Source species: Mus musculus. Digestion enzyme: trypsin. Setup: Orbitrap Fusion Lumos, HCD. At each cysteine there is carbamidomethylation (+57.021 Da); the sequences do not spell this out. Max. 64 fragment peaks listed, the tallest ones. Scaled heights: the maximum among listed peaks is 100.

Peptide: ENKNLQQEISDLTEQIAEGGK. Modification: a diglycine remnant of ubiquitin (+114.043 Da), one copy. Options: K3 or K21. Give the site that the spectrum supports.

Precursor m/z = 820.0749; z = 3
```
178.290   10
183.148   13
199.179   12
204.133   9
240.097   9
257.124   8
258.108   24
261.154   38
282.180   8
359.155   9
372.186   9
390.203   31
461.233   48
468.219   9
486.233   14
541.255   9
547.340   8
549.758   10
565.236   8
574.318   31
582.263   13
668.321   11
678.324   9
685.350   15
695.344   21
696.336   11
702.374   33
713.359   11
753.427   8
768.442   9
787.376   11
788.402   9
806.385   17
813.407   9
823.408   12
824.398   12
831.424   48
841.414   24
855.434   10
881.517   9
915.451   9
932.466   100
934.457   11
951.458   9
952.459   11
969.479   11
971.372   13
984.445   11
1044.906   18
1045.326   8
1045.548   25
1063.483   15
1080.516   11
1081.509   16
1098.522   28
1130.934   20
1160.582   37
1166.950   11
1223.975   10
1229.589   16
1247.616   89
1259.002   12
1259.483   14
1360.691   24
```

There is a fit between y5 at 461.233, y9 at 932.466 and y12 at 1247.616 and K3, and none between y5 at 461.233, y9 at 932.466 and y12 at 1247.616 and K21. ENK(gg)NLQQEISDLTEQIAEGGK, modified at K3.

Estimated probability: 0.99
Peak identities: 204.133 (y2) | 240.097 (internal-QE-H2O) | 257.124 (internal-QQ) | 258.108 (internal-QE) | 261.154 (y3) | 359.155 (internal-TEQ) | 372.186 (y4-H2O) | 390.203 (y4) | 461.233 (y5) | 468.219 (b3-H2O) | 486.233 (b3) | 541.255 (b8-NH3^2+) | 549.758 (b8^2+) | 574.318 (y6) | 582.263 (b4-H2O) | 685.350 (y7-NH3) | 695.344 (b5-H2O) | 696.336 (b5-NH3) | 702.374 (y7) | 713.359 (b5) | 813.407 (y8-H2O) | 823.408 (b6-H2O) | 824.398 (b6-NH3) | 831.424 (y8) | 841.414 (b6) | 915.451 (y9-NH3) | 932.466 (y9) | 951.458 (b7-H2O) | 952.459 (b7-NH3) | 969.479 (b7) | 1045.548 (y10) | 1080.516 (b8-H2O) | 1081.509 (b8-NH3) | 1098.522 (b8) | 1160.582 (y11) | 1229.589 (y12-H2O) | 1247.616 (y12) | 1360.691 (y13)